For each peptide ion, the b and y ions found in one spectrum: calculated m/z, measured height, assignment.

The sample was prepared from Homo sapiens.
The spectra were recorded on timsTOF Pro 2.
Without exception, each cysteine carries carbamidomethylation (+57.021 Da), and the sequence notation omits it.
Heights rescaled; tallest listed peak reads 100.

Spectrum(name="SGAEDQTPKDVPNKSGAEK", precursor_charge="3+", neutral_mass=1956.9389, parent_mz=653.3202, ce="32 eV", peaks={345.140: (48, "b4"), 404.214: (72, "y4"), 415.722: (100, "y8^2"), 465.256: (54, "y9^2"), 491.246: (44, "y5"), 564.762: (45, "b11^2"), 586.817: (41, "y11^2"), 613.288: (50, "b12^2"), 635.344: (49, "y12^2"), 685.867: (28, "y13^2"), 689.274: (38, "b7"), 733.384: (51, "y7"), 749.897: (55, "y14^2"), 807.410: (62, "y15^2"), 830.437: (58, "y8"), 871.931: (46, "y16^2"), 906.424: (38, "b18^2"), 907.450: (50, "y17^2"), 929.505: (33, "y9"), 935.961: (64, "y18^2"), 1029.448: (72, "b10"), 1044.532: (39, "y10"), 1128.517: (43, "b11"), 1269.680: (38, "y12"), 1370.727: (38, "y13")})

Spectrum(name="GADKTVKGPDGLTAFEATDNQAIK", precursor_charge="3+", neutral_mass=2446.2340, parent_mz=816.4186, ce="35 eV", peaks={331.234: (39, "y3"), 372.188: (51, "b4"), 459.293: (28, "y4"), 473.235: (26, "b5"), 485.254: (38, "b10^2"), 495.249: (33, "y9^2"), 568.783: (67, "y10^2"), 570.306: (25, "b12^2"), 572.304: (33, "b6"), 573.336: (38, "y5"), 604.301: (27, "y11^2"), 620.830: (25, "b13^2"), 654.825: (65, "y12^2"), 656.349: (28, "b14^2"), 688.362: (44, "y6"), 700.399: (25, "b7"), 729.883: (38, "b15^2"), 757.420: (23, "b8"), 789.410: (46, "y7"), 794.404: (100, "b16^2"), 829.923: (51, "b17^2"), 860.447: (63, "y8"), 874.429: (66, "y17^2"), 880.447: (55, "b18^2"), 937.960: (40, "b19^2"), 938.476: (28, "y18^2"), 969.500: (11, "b10"), 988.010: (26, "y19^2"), 989.490: (54, "y9"), 1026.521: (22, "b11"), 1038.534: (69, "y20^2"), 1059.011: (24, "b21^2"), 1094.529: (28, "b22^2"), 1136.558: (39, "y10"), 1139.605: (17, "b12"), 1151.072: (21, "b23^2"), 1207.595: (17, "y11"), 1308.643: (20, "y12"), 1311.690: (33, "b14"), 1458.759: (12, "b15"), 1478.749: (19, "y14")})

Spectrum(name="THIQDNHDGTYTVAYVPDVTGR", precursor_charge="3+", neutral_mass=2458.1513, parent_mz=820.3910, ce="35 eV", peaks={352.198: (29, "b3"), 432.257: (18, "y4"), 480.257: (16, "b4"), 481.210: (45, "b8^2"), 560.244: (23, "b10^2"), 589.314: (25, "y11^2"), 595.283: (26, "b5"), 641.776: (47, "b11^2"), 644.336: (55, "y6"), 692.300: (38, "b12^2"), 709.326: (24, "b6"), 741.834: (23, "b13^2"), 743.405: (16, "y7"), 749.880: (17, "y14^2"), 777.353: (53, "b14^2"), 846.385: (28, "b7"), 858.884: (24, "b15^2"), 906.468: (100, "y8"), 908.418: (31, "b16^2"), 932.945: (34, "y17^2"), 961.412: (17, "b8"), 977.505: (20, "y9"), 1018.434: (3, "b9"), 1054.488: (23, "y19^2"), 1076.573: (20, "y10"), 1111.030: (30, "y20^2"), 1114.516: (16, "b20^2"), 1119.481: (10, "b10"), 1177.621: (23, "y11")})

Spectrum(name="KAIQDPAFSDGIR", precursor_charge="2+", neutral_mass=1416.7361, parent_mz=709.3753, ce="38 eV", peaks={313.223: (38, "b3"), 345.224: (31, "y3"), 441.282: (44, "b4"), 547.283: (35, "y5"), 556.309: (54, "b5"), 694.352: (39, "y6"), 765.389: (27, "y7"), 862.442: (100, "y8"), 977.469: (36, "y9"), 1073.526: (25, "b10"), 1105.527: (14, "y10"), 1130.548: (25, "b11"), 1218.611: (32, "y11"), 1289.648: (24, "y12")})

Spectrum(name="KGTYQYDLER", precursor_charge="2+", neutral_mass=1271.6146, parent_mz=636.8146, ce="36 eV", peaks={287.171: (99, "b3"), 417.246: (71, "y3"), 532.273: (11, "y4"), 695.336: (81, "y5"), 823.394: (67, "y6"), 856.384: (33, "b7"), 969.468: (100, "b8"), 986.458: (41, "y7"), 1087.505: (58, "y8"), 1144.527: (65, "y9")})

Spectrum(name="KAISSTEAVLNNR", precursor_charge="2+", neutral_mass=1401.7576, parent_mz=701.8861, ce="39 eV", peaks={400.255: (82, "b4"), 516.289: (100, "y4"), 615.357: (60, "y5"), 686.394: (66, "y6"), 815.437: (46, "y7"), 1003.517: (45, "y9"), 1090.549: (20, "y10"), 1203.633: (29, "y11"), 1274.670: (45, "y12")})

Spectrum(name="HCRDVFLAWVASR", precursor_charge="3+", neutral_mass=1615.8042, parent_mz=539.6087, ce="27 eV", peaks={285.116: (90, "b4^2"), 333.188: (70, "y3"), 334.650: (86, "b5^2"), 345.190: (90, "y6^2"), 408.185: (89, "b6^2"), 432.257: (100, "y4"), 464.727: (80, "b7^2"), 500.245: (66, "b8^2"), 569.225: (70, "b4"), 593.285: (51, "b9^2"), 618.336: (56, "y5"), 678.338: (88, "b11^2"), 689.373: (46, "y6"), 721.854: (52, "b12^2"), 740.380: (52, "y12^2"), 802.457: (16, "y7"), 815.362: (54, "b6"), 928.446: (19, "b7"), 949.525: (61, "y8"), 999.483: (70, "b8"), 1185.562: (49, "b9")})

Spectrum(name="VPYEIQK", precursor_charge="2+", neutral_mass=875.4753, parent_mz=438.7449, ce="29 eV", peaks={275.171: (42, "y2"), 388.255: (32, "y3"), 489.234: (43, "b4"), 517.298: (77, "y4"), 602.318: (45, "b5"), 680.361: (100, "y5"), 777.414: (44, "y6")})